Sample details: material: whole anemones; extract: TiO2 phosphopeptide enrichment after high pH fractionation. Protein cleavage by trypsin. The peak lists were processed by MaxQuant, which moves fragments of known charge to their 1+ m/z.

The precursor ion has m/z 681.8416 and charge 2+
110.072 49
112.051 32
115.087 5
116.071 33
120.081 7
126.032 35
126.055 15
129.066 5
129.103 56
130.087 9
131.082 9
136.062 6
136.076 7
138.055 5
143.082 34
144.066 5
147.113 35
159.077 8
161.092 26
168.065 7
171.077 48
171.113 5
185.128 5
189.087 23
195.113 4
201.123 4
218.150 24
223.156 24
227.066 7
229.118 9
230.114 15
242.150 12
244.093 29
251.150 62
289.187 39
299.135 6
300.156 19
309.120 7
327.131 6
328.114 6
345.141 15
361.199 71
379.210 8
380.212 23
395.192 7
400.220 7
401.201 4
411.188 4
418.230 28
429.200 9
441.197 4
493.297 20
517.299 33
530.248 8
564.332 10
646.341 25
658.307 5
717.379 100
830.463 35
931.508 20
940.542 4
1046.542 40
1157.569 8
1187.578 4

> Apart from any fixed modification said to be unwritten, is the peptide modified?
No modifications to list.

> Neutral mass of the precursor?
1361.669 Da = 2 × (m/z − 1.00728).

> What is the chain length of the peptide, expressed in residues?
13 amino acid residues.

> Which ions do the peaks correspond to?
147.113 is y1 +K | 218.150 is y2 +A | 289.187 is y3 +A | 418.230 is y4 +E | 517.299 is y5 +V | 646.341 is y6 +E | 717.379 is y7 +A | 830.463 is y8 +L | 931.508 is y9 +T | 1046.542 is y10 +D | 189.087 is b2 +ST | 129.103 is y1-H2O | 130.087 is y1-NH3 | 201.123 is y2-NH3 | 400.220 is y4-H2O | 401.201 is y4-NH3 | 1157.569 is y11-NH3 | 171.077 is b2-H2O | 299.135 is b3-H2O | 161.092 is a2 | 115.087 is AA-CO internal | 143.082 is AA internal | 185.128 is LA internal | 229.118 is EV internal | 230.114 is TQ internal | 244.093 is QD internal | 300.156 is AEV internal | 327.131 is TQD-H2O internal | 345.141 is TQD internal | 429.200 is AEVE internal

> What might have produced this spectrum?
STQDTLAEVEAAK
Confidence: secure, 99%

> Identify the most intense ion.
At m/z 717.379: y7, corresponding to the last 7 residues (AEVEAAK), charge 1+.

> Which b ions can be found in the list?
b2.

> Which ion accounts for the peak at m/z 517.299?
For m/z 517.299, the assignment is y5: the last 5 residues (VEAAK), charge 1+.

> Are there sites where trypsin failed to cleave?
None.